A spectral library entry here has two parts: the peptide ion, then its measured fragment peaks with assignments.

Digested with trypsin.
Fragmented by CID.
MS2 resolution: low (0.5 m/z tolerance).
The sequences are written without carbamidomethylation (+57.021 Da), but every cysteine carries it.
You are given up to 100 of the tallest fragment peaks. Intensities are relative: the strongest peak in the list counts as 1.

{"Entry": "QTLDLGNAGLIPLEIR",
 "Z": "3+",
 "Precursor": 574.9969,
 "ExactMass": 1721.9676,
 "mz_array": [209.94, 249.00, 314.21, 343.77, 345.25, 370.77, 401.15, 413.08, 417.03, 446.10, 451.69, 458.08, 470.11, 472.56, 476.35, 479.16, 483.29, 487.57, 492.24, 493.07, 502.11, 509.69, 514.15, 515.02, 518.86, 520.08, 526.86, 529.04, 529.98, 531.28, 535.47, 537.23, 539.39, 540.12, 541.08, 544.10, 544.91, 547.90, 548.83, 549.92, 554.31, 556.01, 556.91, 557.92, 558.99, 559.97, 561.05, 563.29, 564.60, 565.80, 566.75, 568.72, 569.74, 596.01, 600.81, 612.94, 616.84, 617.86, 622.35, 623.25, 627.12, 628.13, 629.14, 633.66, 640.12, 644.72, 649.67, 650.91, 657.12, 671.27, 672.63, 687.41, 688.37, 689.19, 693.50, 709.28, 725.11, 735.04, 736.11, 738.88, 740.13, 741.19, 742.06, 747.86, 753.18, 755.09, 755.97, 775.38, 779.64, 780.87, 805.69, 848.05, 871.17, 872.22, 873.21, 893.00, 911.04, 939.19, 983.13, 984.15],
 "intensity_array": [0.04, 0.04, 0.18, 0.06, 0.03, 0.11, 0.04, 0.03, 0.03, 0.03, 0.04, 0.04, 0.04, 0.03, 0.04, 0.03, 0.03, 0.13, 0.19, 0.05, 0.03, 0.09, 0.03, 0.04, 0.04, 0.06, 0.08, 0.05, 0.06, 0.04, 0.10, 0.03, 0.07, 0.05, 0.05, 0.12, 0.04, 0.09, 1.00, 0.11, 0.08, 0.05, 0.10, 0.36, 0.11, 0.05, 0.08, 0.09, 0.05, 0.40, 0.14, 0.04, 0.05, 0.03, 0.03, 0.03, 0.08, 0.03, 0.05, 0.05, 0.58, 0.28, 0.07, 0.05, 0.05, 0.04, 0.05, 0.06, 0.11, 0.03, 0.06, 0.07, 0.03, 0.03, 0.11, 0.04, 0.03, 0.04, 0.03, 0.05, 0.14, 0.04, 0.04, 0.04, 0.04, 0.04, 0.04, 0.03, 0.05, 0.03, 0.04, 0.03, 0.10, 0.08, 0.03, 0.03, 0.03, 0.04, 0.06, 0.05],
 "annotation": ["", "", "y5(2+)", "", "", "y6(2+)", "", "", "y3", "", "", "b4", "", "", "", "", "", "", "b10(2+)", "", "", "", "", "", "", "", "", "", "", "", "", "", "", "", "", "", "", "", "b11(2+)", "", "", "", "", "", "", "", "", "", "", "", "", "", "", "", "", "", "", "", "", "", "y5", "", "", "", "", "", "", "", "", "", "", "", "", "", "", "", "", "", "", "", "y6", "y6 M+1", "", "", "", "", "", "", "", "", "", "", "", "", "", "", "", "", "", ""]}
Est. probability: 99%

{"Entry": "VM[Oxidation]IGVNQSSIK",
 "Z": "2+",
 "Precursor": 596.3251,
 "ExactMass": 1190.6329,
 "mz_array": [229.99, 247.00, 314.11, 354.91, 355.93, 356.93, 357.94, 358.85, 360.01, 402.15, 416.97, 427.40, 434.14, 451.96, 459.00, 465.58, 467.93, 468.91, 473.60, 475.63, 481.29, 485.05, 487.21, 488.04, 489.06, 492.88, 495.87, 499.09, 506.09, 509.29, 514.29, 516.13, 517.09, 518.10, 524.07, 533.11, 533.91, 535.07, 538.07, 539.39, 542.40, 543.48, 544.17, 546.75, 547.83, 551.89, 553.25, 555.60, 556.85, 557.47, 560.00, 560.96, 562.07, 563.13, 564.20, 565.52, 569.02, 570.16, 571.06, 572.58, 573.62, 574.98, 578.06, 579.06, 580.01, 580.85, 581.59, 583.71, 584.61, 586.80, 587.82, 588.75, 589.56, 602.09, 606.18, 676.20, 677.21, 678.12, 684.90, 709.04, 716.45, 717.27, 727.19, 728.07, 729.18, 748.11, 763.20, 765.06, 766.08, 767.00, 775.06, 776.06, 832.20, 833.15, 834.01, 878.25, 945.27, 946.22, 947.30, 990.25],
 "intensity_array": [0.11, 0.38, 0.16, 0.12, 0.17, 0.45, 0.41, 0.14, 0.26, 0.12, 0.11, 0.09, 0.10, 0.08, 0.18, 0.12, 0.18, 0.10, 0.25, 0.09, 0.08, 0.09, 0.09, 0.11, 0.27, 0.09, 0.15, 0.09, 0.12, 0.08, 0.09, 0.19, 0.17, 0.12, 0.10, 0.09, 0.11, 0.15, 0.10, 0.13, 0.08, 0.48, 0.11, 0.30, 0.18, 0.08, 0.15, 0.08, 0.08, 0.09, 0.15, 0.10, 0.15, 0.13, 0.44, 0.38, 0.12, 0.14, 0.08, 0.14, 0.16, 0.15, 0.56, 0.68, 0.30, 0.24, 0.11, 0.13, 0.09, 0.61, 0.66, 0.33, 0.15, 0.08, 0.22, 0.42, 0.52, 0.11, 0.09, 0.16, 0.11, 0.10, 0.27, 0.14, 0.08, 0.10, 0.08, 0.20, 0.21, 0.08, 0.16, 0.08, 0.55, 0.31, 0.15, 0.10, 1.00, 0.48, 0.12, 0.09],
 "annotation": ["", "b2", "", "", "", "", "", "", "b3", "", "b4", "", "y4", "", "", "", "", "", "", "", "", "", "", "", "", "", "", "", "", "", "", "b5", "", "", "", "", "", "", "", "", "", "", "y5-H2O", "y10(2+)", "", "", "", "", "", "", "", "", "y5", "", "", "", "", "", "", "", "", "", "", "", "", "", "", "", "", "", "", "", "", "", "", "y6", "", "", "", "", "", "", "", "", "", "", "", "", "", "", "", "", "y8", "y8 M+1", "", "", "y9", "y9 M+1", "", ""]}
Est. probability: 98%

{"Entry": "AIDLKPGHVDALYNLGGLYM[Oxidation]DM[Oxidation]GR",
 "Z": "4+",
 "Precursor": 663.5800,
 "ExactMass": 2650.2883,
 "mz_array": [354.71, 379.10, 402.60, 403.44, 459.19, 487.29, 493.97, 509.87, 516.15, 539.76, 540.88, 557.53, 559.43, 560.22, 563.11, 564.94, 573.45, 575.28, 576.80, 578.75, 579.53, 593.50, 596.60, 601.73, 603.00, 607.31, 612.24, 616.18, 616.96, 617.74, 620.46, 621.78, 622.79, 625.24, 626.07, 627.03, 632.05, 633.12, 634.33, 636.44, 637.36, 638.27, 640.89, 642.05, 642.90, 644.06, 645.09, 646.24, 647.34, 648.05, 648.97, 650.15, 651.68, 652.45, 653.65, 654.72, 655.70, 670.88, 673.22, 699.03, 707.95, 716.77, 718.35, 719.81, 720.83, 722.04, 725.95, 746.40, 754.30, 755.37, 763.63, 771.29, 780.40, 791.86, 794.28, 803.24, 804.10, 805.03, 806.02, 807.27, 810.86, 811.77, 823.31, 829.12, 837.16, 837.96, 838.98, 840.10, 842.12, 845.96, 867.94, 868.88, 869.69, 874.32, 875.37, 876.15, 924.44, 925.31, 944.37, 975.42],
 "intensity_array": [0.08, 0.07, 0.21, 0.11, 0.07, 0.08, 0.10, 0.07, 0.12, 0.09, 0.10, 0.08, 0.06, 0.10, 0.10, 0.10, 0.07, 0.06, 0.07, 0.14, 0.14, 0.07, 0.10, 0.16, 0.07, 0.14, 0.09, 0.09, 0.26, 0.07, 0.18, 0.10, 0.12, 0.09, 0.12, 0.06, 0.10, 0.11, 0.08, 0.11, 0.07, 0.08, 0.28, 0.12, 0.14, 0.19, 0.15, 0.32, 0.36, 0.09, 0.18, 0.11, 0.17, 0.43, 0.13, 0.38, 0.39, 0.07, 0.08, 0.09, 0.07, 0.13, 0.11, 0.07, 0.07, 0.12, 0.09, 0.09, 0.43, 0.21, 0.09, 0.08, 0.17, 0.10, 0.07, 0.07, 0.41, 0.16, 0.11, 0.11, 0.18, 0.08, 0.11, 0.10, 0.17, 0.15, 0.13, 0.10, 0.10, 0.07, 1.00, 0.29, 0.07, 0.07, 0.11, 0.10, 0.32, 0.30, 0.07, 0.10],
 "annotation": ["", "y3", "", "", "", "", "", "", "", "", "", "", "b11(2+)", "", "", "", "", "", "", "", "", "", "", "", "", "", "", "", "", "", "", "", "", "", "", "", "", "", "", "", "", "b6", "", "", "", "", "", "", "", "", "", "", "", "", "", "", "", "", "", "", "", "", "", "", "", "", "", "", "b14(2+)", "", "", "", "", "", "", "", "", "", "", "", "", "", "", "", "", "", "", "", "", "", "b17(2+)", "", "", "", "", "", "b18(2+)", "", "", ""]}
Est. probability: 99%

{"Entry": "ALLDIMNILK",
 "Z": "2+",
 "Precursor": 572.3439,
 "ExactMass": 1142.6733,
 "mz_array": [185.14, 246.12, 252.96, 260.08, 261.06, 284.02, 382.91, 399.39, 413.13, 414.17, 432.08, 443.30, 444.18, 445.74, 449.25, 454.91, 458.96, 464.32, 468.17, 470.98, 473.33, 480.22, 481.42, 487.13, 488.13, 489.15, 490.24, 497.15, 498.04, 498.93, 508.09, 508.87, 511.01, 512.06, 512.96, 514.10, 514.98, 515.99, 521.23, 522.00, 523.71, 526.18, 527.14, 528.36, 529.49, 533.34, 537.01, 537.96, 540.06, 542.12, 545.57, 546.47, 547.41, 548.26, 549.41, 550.20, 551.55, 553.10, 554.13, 555.05, 556.11, 557.26, 558.20, 559.91, 561.02, 561.83, 563.20, 564.10, 565.21, 618.15, 619.23, 635.34, 649.89, 655.37, 657.23, 658.18, 680.04, 688.85, 693.84, 694.80, 701.95, 731.58, 732.39, 752.98, 758.19, 777.59, 778.58, 799.30, 803.93, 805.94, 846.14, 847.09, 855.11, 884.27, 929.03, 959.27, 960.24, 961.32, 968.97, 997.09],
 "intensity_array": [0.07, 0.04, 0.06, 0.04, 0.04, 0.03, 0.04, 0.06, 0.07, 0.04, 0.05, 0.03, 0.04, 0.12, 0.07, 0.03, 0.06, 0.03, 0.03, 0.05, 0.03, 0.41, 0.09, 0.15, 0.07, 0.18, 0.07, 0.04, 0.06, 0.05, 0.05, 0.04, 0.04, 0.04, 0.03, 0.04, 0.04, 0.08, 0.05, 0.05, 0.07, 0.15, 0.05, 0.07, 0.05, 0.10, 0.10, 0.07, 0.10, 0.05, 0.05, 0.10, 0.03, 0.09, 0.10, 0.14, 0.08, 0.05, 0.19, 0.32, 0.14, 0.11, 0.10, 0.05, 0.14, 0.06, 1.00, 0.35, 0.06, 0.22, 0.12, 0.03, 0.06, 0.07, 0.20, 0.05, 0.05, 0.06, 0.03, 0.04, 0.04, 0.05, 0.07, 0.03, 0.03, 0.03, 0.03, 0.03, 0.04, 0.03, 0.28, 0.12, 0.03, 0.04, 0.04, 0.21, 0.10, 0.08, 0.07, 0.04],
 "annotation": ["", "", "", "y2", "", "", "", "", "b4", "", "", "", "", "", "", "", "", "", "", "", "", "y8(2+)", "", "y4", "", "", "", "", "", "", "b5-H2O", "", "", "", "", "", "", "", "", "", "", "b5", "b5 M+1", "", "", "", "", "", "", "", "", "", "", "", "", "", "", "", "", "", "", "", "", "", "", "", "p-H2O(2+)", "", "", "y5", "", "", "", "", "b6", "b6 M+1", "", "", "", "", "", "", "", "", "", "", "", "", "", "", "", "", "", "b8", "", "y8", "y8 M+1", "", "", ""]}
Est. probability: 99%

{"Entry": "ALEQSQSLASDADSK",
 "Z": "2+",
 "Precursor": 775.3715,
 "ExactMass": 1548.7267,
 "mz_array": [432.07, 531.85, 535.07, 546.87, 547.87, 567.00, 567.86, 601.41, 622.00, 623.03, 624.04, 638.97, 639.95, 641.99, 645.53, 653.96, 654.76, 657.09, 661.14, 661.97, 665.90, 666.92, 667.84, 668.97, 674.22, 674.91, 678.85, 682.28, 683.39, 688.71, 689.74, 690.84, 693.14, 694.02, 694.96, 695.98, 696.81, 699.18, 700.08, 701.23, 702.74, 704.94, 708.90, 711.21, 712.01, 712.88, 713.86, 716.29, 717.68, 718.77, 721.19, 722.32, 722.97, 725.22, 726.41, 727.34, 728.76, 729.79, 731.10, 732.06, 734.11, 734.91, 735.91, 736.85, 739.03, 739.94, 740.76, 741.80, 742.83, 743.82, 744.70, 747.67, 748.44, 749.43, 750.16, 751.88, 752.85, 753.70, 754.47, 755.12, 755.96, 757.03, 757.93, 758.85, 759.94, 762.90, 764.52, 765.86, 766.48, 767.16, 806.16, 832.73, 835.96, 837.00, 858.05, 893.22, 894.11, 928.15, 1108.23, 1109.05],
 "intensity_array": [0.07, 0.06, 0.09, 0.06, 0.05, 0.05, 0.05, 0.05, 0.19, 0.09, 0.06, 0.05, 0.06, 0.05, 0.05, 0.07, 0.10, 0.09, 0.08, 0.04, 0.05, 0.06, 0.10, 0.06, 0.05, 0.07, 0.05, 0.06, 0.07, 0.05, 0.05, 0.04, 0.15, 0.09, 0.06, 0.11, 0.07, 0.10, 0.09, 0.06, 0.07, 0.04, 0.05, 0.06, 0.11, 0.13, 0.06, 0.06, 0.06, 0.06, 0.08, 0.14, 0.07, 0.09, 1.00, 0.73, 0.08, 0.09, 0.06, 0.05, 0.10, 0.09, 0.42, 0.15, 0.10, 0.15, 0.08, 0.11, 0.29, 0.31, 0.19, 0.09, 0.16, 0.23, 0.06, 0.16, 0.15, 0.12, 0.12, 0.08, 0.10, 0.52, 0.74, 0.37, 0.08, 0.06, 0.06, 0.25, 0.24, 0.18, 0.05, 0.05, 0.08, 0.04, 0.04, 0.13, 0.08, 0.05, 0.07, 0.04],
 "annotation": ["", "", "y5", "", "", "", "", "", "y6", "y6 M+1", "", "", "", "", "", "", "", "b6", "", "", "", "", "", "", "", "", "", "", "", "", "", "", "y7", "", "", "", "", "", "", "", "", "", "", "", "", "", "", "", "", "", "", "", "", "", "", "", "", "", "", "", "", "", "", "", "", "y14(2+)", "", "", "", "", "", "", "", "", "", "", "", "", "", "", "", "", "", "", "", "", "", "", "p-H2O(2+)", "", "y8", "", "", "", "", "y9", "y9 M+1", "", "", ""]}
Est. probability: 99%

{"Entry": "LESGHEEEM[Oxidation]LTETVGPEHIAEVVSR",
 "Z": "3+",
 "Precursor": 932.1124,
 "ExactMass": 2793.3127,
 "mz_array": [460.21, 539.92, 590.77, 597.33, 608.16, 646.51, 658.00, 660.09, 661.04, 671.98, 692.31, 697.40, 705.96, 707.68, 731.10, 733.39, 734.37, 742.74, 743.86, 773.11, 778.27, 782.38, 783.26, 784.31, 792.45, 801.66, 803.08, 808.71, 812.59, 816.75, 817.82, 818.56, 821.46, 826.34, 830.18, 837.80, 839.39, 845.90, 851.41, 852.11, 860.73, 862.57, 864.24, 868.40, 871.91, 878.06, 879.15, 881.72, 882.96, 883.83, 887.64, 891.22, 892.05, 893.06, 893.97, 894.62, 895.32, 896.82, 898.74, 900.40, 901.51, 904.73, 905.75, 906.53, 907.97, 908.65, 909.81, 910.96, 911.69, 913.84, 914.79, 915.53, 920.04, 922.49, 994.23, 996.89, 999.31, 1001.82, 1006.77, 1007.86, 1011.30, 1071.59, 1073.18, 1089.85, 1104.19, 1107.15, 1132.61, 1136.21, 1142.19, 1167.73, 1193.29, 1194.18, 1195.30, 1204.26, 1225.83, 1244.42, 1245.23, 1267.83, 1325.00, 1449.87],
 "intensity_array": [0.07, 0.05, 0.08, 0.15, 0.05, 0.06, 0.04, 0.14, 0.11, 0.06, 0.05, 0.06, 0.05, 0.06, 0.04, 0.04, 0.11, 0.05, 0.05, 0.06, 0.06, 0.10, 0.05, 0.07, 0.04, 0.05, 0.13, 0.05, 0.07, 0.05, 0.05, 0.04, 0.09, 0.07, 0.16, 0.04, 0.06, 0.05, 0.27, 0.10, 0.05, 0.04, 0.05, 0.04, 0.05, 0.07, 0.12, 0.10, 0.13, 0.06, 0.05, 0.21, 0.28, 0.28, 0.08, 0.04, 0.07, 0.16, 0.07, 0.05, 0.15, 0.26, 0.20, 0.06, 0.23, 0.08, 0.09, 1.00, 0.07, 0.38, 0.24, 0.15, 0.05, 0.07, 0.05, 0.04, 0.05, 0.04, 0.09, 0.04, 0.11, 0.06, 0.04, 0.05, 0.05, 0.05, 0.06, 0.17, 0.04, 0.04, 0.25, 0.09, 0.12, 0.06, 0.06, 0.06, 0.04, 0.06, 0.04, 0.04],
 "annotation": ["", "", "", "y11(2+)", "", "", "", "y6", "", "", "", "", "", "", "", "", "", "", "", "y7", "", "", "", "", "", "", "", "", "", "", "", "", "", "", "b15(2+)", "", "", "", "y23(3+)", "", "", "", "", "", "", "", "", "", "", "", "", "", "", "b8-H2O or y8-NH3", "", "", "", "", "", "", "", "", "", "", "", "", "", "b8", "", "", "", "", "", "", "", "", "", "", "y18(2+)", "", "b18(2+)", "", "", "", "", "", "", "y10 or y20(2+)", "", "", "y11", "y11 M+1", "y21-H2O(2+)", "y21(2+)", "", "", "", "", "", ""]}
Est. probability: 99%